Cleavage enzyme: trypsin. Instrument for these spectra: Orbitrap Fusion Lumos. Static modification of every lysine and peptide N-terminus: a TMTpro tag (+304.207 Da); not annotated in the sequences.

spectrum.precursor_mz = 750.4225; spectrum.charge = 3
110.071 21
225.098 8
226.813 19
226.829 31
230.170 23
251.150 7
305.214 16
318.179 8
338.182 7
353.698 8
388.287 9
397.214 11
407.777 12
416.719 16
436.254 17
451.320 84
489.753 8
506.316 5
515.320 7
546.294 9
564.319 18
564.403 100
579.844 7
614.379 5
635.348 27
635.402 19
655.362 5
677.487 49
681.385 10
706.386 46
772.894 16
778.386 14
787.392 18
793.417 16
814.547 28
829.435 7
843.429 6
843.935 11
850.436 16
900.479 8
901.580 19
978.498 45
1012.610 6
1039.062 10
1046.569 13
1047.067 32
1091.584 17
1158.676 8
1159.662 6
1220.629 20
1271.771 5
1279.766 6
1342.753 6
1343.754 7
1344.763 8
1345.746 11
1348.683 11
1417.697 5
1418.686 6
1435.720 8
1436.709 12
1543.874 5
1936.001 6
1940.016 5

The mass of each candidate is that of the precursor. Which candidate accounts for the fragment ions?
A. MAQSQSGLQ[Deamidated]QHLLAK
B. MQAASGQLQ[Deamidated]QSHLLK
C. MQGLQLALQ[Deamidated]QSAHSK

B

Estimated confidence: 0.98
Fragment matches: {"Imm-H": 110.071, "internal SH": 225.098, "internal HL": 251.150, "tag ion": 305.214, "internal SHL": 338.182, "y4++": 407.777, "b1": 436.254, "y1": 451.320, "y6-H2O++": 506.316, "y6++": 515.320, "b2-H2O": 546.294, "b2": 564.319, "y2": 564.403, "y7++": 579.844, "b3": 635.348, "y3": 677.487, "b4": 706.386, "b12-NH3++": 778.386, "b5": 793.417, "y4": 814.547, "b13++": 843.429, "b13++ M+1": 843.935, "b6": 850.436, "y5": 901.580, "b7": 978.498, "y6-NH3": 1012.610, "b8": 1091.584, "y7": 1158.676, "b9": 1220.629, "y8": 1271.771, "b10": 1348.683, "b11-H2O": 1417.697, "b11-NH3": 1418.686, "b11": 1435.720, "y11": 1543.874}